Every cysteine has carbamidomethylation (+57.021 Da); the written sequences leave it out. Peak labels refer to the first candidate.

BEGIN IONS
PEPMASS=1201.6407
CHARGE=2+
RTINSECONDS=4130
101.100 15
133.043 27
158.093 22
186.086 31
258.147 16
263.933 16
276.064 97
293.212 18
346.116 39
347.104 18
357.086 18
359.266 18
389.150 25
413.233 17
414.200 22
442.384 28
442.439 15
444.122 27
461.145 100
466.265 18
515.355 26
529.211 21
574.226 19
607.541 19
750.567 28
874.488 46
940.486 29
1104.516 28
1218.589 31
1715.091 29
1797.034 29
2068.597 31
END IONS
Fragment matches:
Imm-C(cam) 133.043
a2 158.093
b2 186.086
b3 346.116
y3 359.266
internal CDI 389.150
b4-NH3 444.122
b4 461.145
y5 515.355
b5 574.226
y9 874.488
ID: NACDILTNGEIITLNGSTGVVLK
P(correct): 0.90
Competing matches: none in contention
Modifications: only the fixed ones | Monoisotopic mass: 2401.2523 Da | Backbone bonds with an ion: 7 of 22 | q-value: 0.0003 | Measured neutral mass: 2401.267 Da | Order taken from the database: N1-A2, L6-L14, N15-T18, G19-V20, V21-K23

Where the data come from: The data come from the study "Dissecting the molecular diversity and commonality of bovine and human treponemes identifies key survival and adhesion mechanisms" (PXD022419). enzyme=trypsin. The mass spectrometer used for acquisition was Q Exactive.